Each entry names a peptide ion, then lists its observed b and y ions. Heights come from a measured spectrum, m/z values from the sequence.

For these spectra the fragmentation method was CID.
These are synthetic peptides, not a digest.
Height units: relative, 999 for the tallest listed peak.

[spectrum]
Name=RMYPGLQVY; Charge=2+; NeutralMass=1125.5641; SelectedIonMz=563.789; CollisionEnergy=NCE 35
(182.08 70) [y1]
(281.15 110) [y2]
(359.69 30) [b6^2]
(409.21 50) [y3]
(423.72 180) [b7^2]
(451.21 270) [b3]
(473.25 999) [b8^2]
(605.29 20) [b5]
(676.37 230) [y6]
(718.37 100) [b6]
(839.43 10) [y7]
(846.43 340) [b7]
(945.50 210) [b8]

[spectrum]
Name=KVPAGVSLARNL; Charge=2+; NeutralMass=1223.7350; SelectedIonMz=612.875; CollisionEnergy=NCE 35
(228.17 80) [b2]
(325.22 60) [b3]
(402.25 20) [y3]
(412.26 10) [b9^2]
(473.28 50) [y4]
(490.31 60) [b10^2]
(499.29 999) [y10^2]
(547.33 50) [b11^2]
(548.83 300) [y11^2]
(552.35 30) [b6]
(586.37 30) [y5]
(673.40 160) [y6]
(752.47 30) [b8]
(772.47 30) [y7]
(829.49 100) [y8]
(900.53 40) [y9]
(979.60 10) [b10]
(997.58 959) [y10]
(1096.65 60) [y11]

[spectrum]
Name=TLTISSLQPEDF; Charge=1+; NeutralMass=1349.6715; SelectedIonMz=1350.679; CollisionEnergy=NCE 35
(507.21 444) [y4]
(516.30 25) [b5]
(603.33 49) [b6]
(635.27 493) [y5]
(716.42 210) [b7]
(748.35 74) [y6]
(835.38 99) [y7]
(844.48 999) [b8]
(922.42 259) [y8]
(941.53 25) [b9]
(1035.50 111) [y9]
(1070.57 99) [b10]
(1136.55 136) [y10]
(1185.60 321) [b11]

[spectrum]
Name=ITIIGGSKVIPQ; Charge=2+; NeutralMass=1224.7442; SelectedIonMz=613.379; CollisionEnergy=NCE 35
(244.13 390) [y2]
(328.22 20) [b3]
(357.21 30) [y3]
(441.31 30) [b4]
(498.33 20) [b5]
(506.31 20) [y10^2]
(540.34 30) [b11^2]
(728.43 50) [y7]
(770.48 20) [b8]
(785.45 120) [y8]
(869.55 70) [b9]
(898.54 40) [y9]
(982.63 999) [b10]
(1011.62 20) [y10]